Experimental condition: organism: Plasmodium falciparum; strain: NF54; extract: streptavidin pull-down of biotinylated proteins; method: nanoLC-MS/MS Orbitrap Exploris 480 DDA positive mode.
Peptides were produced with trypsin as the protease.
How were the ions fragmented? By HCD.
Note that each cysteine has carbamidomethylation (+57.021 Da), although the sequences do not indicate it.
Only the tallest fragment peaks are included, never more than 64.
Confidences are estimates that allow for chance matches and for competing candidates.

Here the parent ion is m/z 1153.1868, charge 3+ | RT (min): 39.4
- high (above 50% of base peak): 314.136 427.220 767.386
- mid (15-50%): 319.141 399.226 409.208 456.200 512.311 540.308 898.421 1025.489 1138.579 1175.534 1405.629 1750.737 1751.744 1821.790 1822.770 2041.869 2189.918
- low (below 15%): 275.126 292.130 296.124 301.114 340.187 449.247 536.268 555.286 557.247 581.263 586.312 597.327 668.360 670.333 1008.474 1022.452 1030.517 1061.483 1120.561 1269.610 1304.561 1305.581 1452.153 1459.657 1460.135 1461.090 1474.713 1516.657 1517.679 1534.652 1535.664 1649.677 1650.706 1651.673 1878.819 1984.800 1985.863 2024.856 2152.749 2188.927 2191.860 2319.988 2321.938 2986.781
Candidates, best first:
  SPELIGAGDQGIMFGYATDETENYMPLTHHY (99%)
Bonds covered: 23 of 30
Measured neutral mass: 3456.539 Da
Specificity: one end was not made by the enzyme
Explained peaks:
275.126,internal HH
292.130,internal GYA
296.124,b3-18
301.114,internal GDQ
314.136,b3
319.141,y2
340.187,internal PEL
399.226,a4
409.208,b4-18
427.220,b4
456.200,y3
512.311,a5
540.308,b5
557.247,y4
586.312,internal PLTHH
597.327,b6
668.360,b7
670.333,y5
767.386,y6
898.421,y7
1008.474,b11-17
1025.489,b11
1061.483,y8
1120.561,b12-18
1138.579,b12
1175.534,y9
1269.610,b13
1304.561,y10
1405.629,y11
1516.657,y12-18
1534.652,y12
1535.664,y12 M+1
1649.677,y13
1750.737,y14
1751.744,y14 M+1
1821.790,y15
2024.856,y17-17
2041.869,y17
2188.927,y18
2189.918,y18 M+1
2319.988,y19